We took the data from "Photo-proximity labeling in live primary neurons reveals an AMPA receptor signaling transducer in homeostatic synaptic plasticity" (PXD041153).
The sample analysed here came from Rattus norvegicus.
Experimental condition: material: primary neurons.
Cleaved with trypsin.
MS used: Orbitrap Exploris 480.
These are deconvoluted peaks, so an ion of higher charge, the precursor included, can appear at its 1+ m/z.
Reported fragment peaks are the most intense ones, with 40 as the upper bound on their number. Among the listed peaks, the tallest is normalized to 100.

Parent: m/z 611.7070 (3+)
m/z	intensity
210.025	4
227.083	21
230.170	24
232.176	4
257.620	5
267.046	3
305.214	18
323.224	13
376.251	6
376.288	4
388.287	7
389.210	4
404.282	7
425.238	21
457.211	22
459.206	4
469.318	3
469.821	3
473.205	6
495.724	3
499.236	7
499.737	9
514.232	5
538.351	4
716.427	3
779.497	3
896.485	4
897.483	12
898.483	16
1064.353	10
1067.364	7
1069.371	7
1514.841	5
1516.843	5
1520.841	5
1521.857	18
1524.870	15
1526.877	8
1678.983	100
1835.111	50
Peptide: [+304.2071]-VTK[+304.2071]PC[+57.0215]TSK[+304.2071]
Certainty: 0.90
Modified residues: a TMTpro tag on the N-terminus, a TMTpro tag on K3, carbamidomethylation on C5 and a TMTpro tag on K8; Mass error: -1.1 ppm; Matched intensity: 9%; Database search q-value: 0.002; Taxon: Rattus norvegicus; Order taken from the database: T2-K3, P4-T6, S7-K8
Peak assignments: intact tag 305.21 | a1 376.29 | b1 404.28 | b3^2 469.32 | b3^2+i 469.82 | y2 538.35 | y5 896.49